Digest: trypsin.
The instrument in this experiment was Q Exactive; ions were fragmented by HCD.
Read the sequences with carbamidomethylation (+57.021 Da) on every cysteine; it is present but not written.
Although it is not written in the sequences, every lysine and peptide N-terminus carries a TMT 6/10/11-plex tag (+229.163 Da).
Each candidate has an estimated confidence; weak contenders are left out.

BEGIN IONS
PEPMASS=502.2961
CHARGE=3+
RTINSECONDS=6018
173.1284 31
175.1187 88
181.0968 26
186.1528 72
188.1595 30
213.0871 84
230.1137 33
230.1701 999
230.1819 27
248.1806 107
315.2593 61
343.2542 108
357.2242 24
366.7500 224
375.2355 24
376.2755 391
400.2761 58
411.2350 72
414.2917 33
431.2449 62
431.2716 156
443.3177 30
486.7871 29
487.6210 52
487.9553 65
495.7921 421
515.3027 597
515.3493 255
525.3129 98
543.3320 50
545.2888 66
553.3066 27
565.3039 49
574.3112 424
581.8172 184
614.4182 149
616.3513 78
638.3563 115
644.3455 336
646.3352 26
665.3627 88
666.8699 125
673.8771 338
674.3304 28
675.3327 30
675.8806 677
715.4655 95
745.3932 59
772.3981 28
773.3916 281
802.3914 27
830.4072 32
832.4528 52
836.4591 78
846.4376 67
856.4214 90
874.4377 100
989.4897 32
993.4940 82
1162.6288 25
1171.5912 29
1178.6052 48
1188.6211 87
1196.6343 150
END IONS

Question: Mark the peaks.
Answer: 376.2755 = y1, 366.7500 = y4^2, 431.2716 = y5^2, 495.7921 = y6^2, 553.3066 = y7^2, 1162.6288 = y8, 581.8172 = y8^2, 343.2542 = b1, 400.2761 = b2, 515.3027 = b3, 644.3455 = b4, 773.3916 = b5, 874.4377 = b6, 565.3039 = b8^2, 515.3493 = y2-NH3, 614.4182 = y3-NH3, 715.4655 = y4-NH3, 486.7871 = y6-H2O^2, 856.4214 = b6-H2O, 315.2593 = a1, 616.3513 = a4, 745.3932 = a5, 846.4376 = a6, 357.2242 = TVR internal, 230.1701 = tag ion

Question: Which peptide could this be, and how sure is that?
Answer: LGDEETVRK - 99%

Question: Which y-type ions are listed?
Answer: y1, y4, y5, y6, y7 and y8.

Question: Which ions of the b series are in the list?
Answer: b1, b2, b3, b4, b5, b6 and b8.